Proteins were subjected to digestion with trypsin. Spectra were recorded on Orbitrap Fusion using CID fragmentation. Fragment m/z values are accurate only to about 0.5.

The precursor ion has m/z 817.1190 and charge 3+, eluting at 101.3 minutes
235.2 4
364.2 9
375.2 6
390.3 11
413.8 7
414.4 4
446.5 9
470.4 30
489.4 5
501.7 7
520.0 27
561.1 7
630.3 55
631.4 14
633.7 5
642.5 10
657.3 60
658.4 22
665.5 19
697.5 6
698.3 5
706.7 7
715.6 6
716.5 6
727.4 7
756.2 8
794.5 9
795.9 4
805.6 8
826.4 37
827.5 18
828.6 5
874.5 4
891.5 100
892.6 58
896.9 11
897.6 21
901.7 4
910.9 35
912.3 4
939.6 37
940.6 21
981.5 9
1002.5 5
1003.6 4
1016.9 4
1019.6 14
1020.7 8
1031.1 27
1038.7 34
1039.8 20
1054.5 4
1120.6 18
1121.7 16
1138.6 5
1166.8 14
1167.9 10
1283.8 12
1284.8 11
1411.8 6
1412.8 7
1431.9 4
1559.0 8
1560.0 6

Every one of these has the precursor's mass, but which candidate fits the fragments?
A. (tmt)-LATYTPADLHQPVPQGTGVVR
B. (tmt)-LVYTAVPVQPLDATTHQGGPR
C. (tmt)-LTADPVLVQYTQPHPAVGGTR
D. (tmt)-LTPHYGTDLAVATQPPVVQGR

The answer is C.

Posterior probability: 99%
Ion assignments: b5++ = 364.2; y4 = 390.3; b6++ = 413.8; y9++ = 446.5; b7++ = 470.4; y5 = 489.4; b8++ = 520.0; b4 = 630.3; b4 isotope = 631.4; y12++ = 642.5; y7 = 657.3; y7 isotope = 658.4; b10++ = 665.5; y13++ = 706.7; b5 = 727.4; y14++ = 756.2; y8 = 794.5; b6 = 826.4; b6 isotope = 827.5; y9-NH3 = 874.5; y9 = 891.5; y9 isotope = 892.6; b14++ = 896.9; y17-H2O++ = 901.7; y17++ = 910.9; b7 = 939.6; b7 isotope = 940.6; y10-NH3 = 1002.5; y10 = 1019.6; b17++ = 1031.1; b8 = 1038.7; b8 isotope = 1039.8; y11 = 1120.6; y11 isotope = 1121.7; b9 = 1166.8; b9 isotope = 1167.9; y12 = 1283.8; y12 isotope = 1284.8; y13 = 1411.8; b11-H2O = 1412.8; b12 = 1559.0; b12 isotope = 1560.0